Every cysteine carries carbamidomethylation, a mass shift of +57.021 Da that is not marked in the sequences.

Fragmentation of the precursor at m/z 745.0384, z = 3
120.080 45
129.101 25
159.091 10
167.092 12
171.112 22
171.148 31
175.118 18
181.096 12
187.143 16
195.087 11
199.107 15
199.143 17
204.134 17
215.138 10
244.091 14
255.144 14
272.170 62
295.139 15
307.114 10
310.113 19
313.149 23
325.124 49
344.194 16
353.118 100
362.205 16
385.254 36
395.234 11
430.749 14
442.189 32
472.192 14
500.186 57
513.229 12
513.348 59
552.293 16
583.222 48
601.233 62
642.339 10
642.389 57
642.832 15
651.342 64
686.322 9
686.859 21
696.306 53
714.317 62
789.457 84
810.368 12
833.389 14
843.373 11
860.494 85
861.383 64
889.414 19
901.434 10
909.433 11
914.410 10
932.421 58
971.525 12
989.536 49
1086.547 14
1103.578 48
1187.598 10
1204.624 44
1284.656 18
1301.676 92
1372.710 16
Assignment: [+43.0058]-DGHFTLFAPTNEAFEKLPR, 0.99
Mods: carbamylation on the N-terminus
Error: -1.3 ppm
Protein: Periostin (POSTN, Q15063)
Location: 266-284
Species: Homo sapiens
Marked peaks: 175.12 y(1) | 272.17 y(2) | 385.25 y(3) | 513.35 y(4) | 642.39 y(5) | 789.46 y(6) | 395.23 y(6) 2+ | 860.49 y(7) | 430.75 y(7) 2+ | 989.54 y(8) | 1103.58 y(9) | 552.29 y(9) 2+ | 1204.62 y(10) | 1301.68 y(11) | 651.34 y(11) 2+ | 1372.71 y(12) | 686.86 y(12) 2+ | 353.12 b(3) | 500.19 b(4) | 601.23 b(5) | 714.32 b(6) | 861.38 b(7) | 932.42 b(8) | 255.14 y(2)-NH3 | 971.53 y(8)-H2O | 1086.55 y(9)-NH3 | 1187.60 y(10)-NH3 | 1284.66 y(11)-NH3 | 642.34 y(11)-H2O 2+ | 642.83 y(11)-NH3 2+ | 583.22 b(5)-H2O | 696.31 b(6)-H2O | 843.37 b(7)-H2O | 914.41 b(8)-H2O | 325.12 a(3) | 472.19 a(4) | 686.32 a(6) | 833.39 a(7) | 167.09 int GH-CO | 171.11 int PT-CO | 181.10 int PT-H2O | 187.14 int TL-CO | 195.09 int GH | 199.11 int PT | 215.14 int TL | 244.09 int NE | 295.14 int PTN-H2O | 313.15 int PTN | 344.19 int FTL-H2O | 362.21 int FTL | 442.19 int PTNE | 513.23 int PTNEA | 120.08 imm(F)

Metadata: The origin of the sample is Homo sapiens. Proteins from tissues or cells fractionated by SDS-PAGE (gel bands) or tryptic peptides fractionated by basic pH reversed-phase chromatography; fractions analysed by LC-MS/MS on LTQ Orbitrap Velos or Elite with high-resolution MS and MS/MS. Experimental condition: clinical group: histologically normal; time: fetal; material: testis; extract: basic reversed-phase peptide fractionation; method: basic reversed-phase fractionation, LTQ Orbitrap Elite; fraction: 24. Digest: trypsin. The peptide ions were fragmented by HCD.